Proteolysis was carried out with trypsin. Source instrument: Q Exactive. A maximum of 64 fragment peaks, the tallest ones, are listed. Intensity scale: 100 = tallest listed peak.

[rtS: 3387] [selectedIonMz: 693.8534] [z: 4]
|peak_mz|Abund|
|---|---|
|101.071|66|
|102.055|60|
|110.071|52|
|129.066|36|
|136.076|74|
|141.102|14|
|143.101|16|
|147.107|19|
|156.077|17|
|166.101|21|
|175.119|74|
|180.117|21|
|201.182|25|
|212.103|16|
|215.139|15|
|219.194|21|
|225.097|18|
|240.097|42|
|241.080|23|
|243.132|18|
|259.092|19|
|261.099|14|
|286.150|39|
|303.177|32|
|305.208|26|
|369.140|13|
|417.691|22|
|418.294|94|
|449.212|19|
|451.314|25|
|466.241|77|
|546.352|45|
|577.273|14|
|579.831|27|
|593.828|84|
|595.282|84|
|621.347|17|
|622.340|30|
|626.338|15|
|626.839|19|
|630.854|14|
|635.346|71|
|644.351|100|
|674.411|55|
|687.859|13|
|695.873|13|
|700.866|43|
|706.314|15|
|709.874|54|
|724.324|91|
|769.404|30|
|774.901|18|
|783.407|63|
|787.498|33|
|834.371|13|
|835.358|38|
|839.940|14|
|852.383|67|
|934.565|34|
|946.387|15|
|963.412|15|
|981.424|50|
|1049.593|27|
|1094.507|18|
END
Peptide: [+304.2054]-LQQLFN[+0.9840]HTMFILEQEEYQR
Probability: 99%
Close rivals: none
Monoisotopic mass: 2771.3896 Da; Precursor mass error: -1.8 ppm; Explained intensity: 76%; Cleavages seen: 18 of 18; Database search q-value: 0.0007; Order not shown by the fragments: none
Fragment assignments: 175.12 -> y1, 303.18 -> y2, 466.24 -> y3, 595.28 -> y4, 724.32 -> y5, 852.38 -> y6, 981.42 -> y7, 1094.51 -> y8, 418.29 -> b1, 546.35 -> b2, 674.41 -> b3, 787.50 -> b4, 934.57 -> b5, 1049.59 -> b6, 593.83 -> b7(2+), 644.35 -> b8(2+), 709.87 -> b9(2+), 783.41 -> b10(2+), 839.94 -> b11(2+), 286.15 -> y2-NH3, 449.21 -> y3-NH3, 577.27 -> y4-H2O, 706.31 -> y5-H2O, 834.37 -> y6-H2O, 835.36 -> y6-NH3, 417.69 -> y6-H2O(2+), 963.41 -> y7-H2O, 635.35 -> b8-H2O(2+), 700.87 -> b9-H2O(2+), 774.90 -> b10-NH3(2+), 215.14 -> internal LE-CO, 241.08 -> internal EE-H2O, 243.13 -> internal LE, 259.09 -> internal EE, 101.07 -> imm(Q), 102.06 -> imm(E), 110.07 -> imm(H), 136.08 -> imm(Y)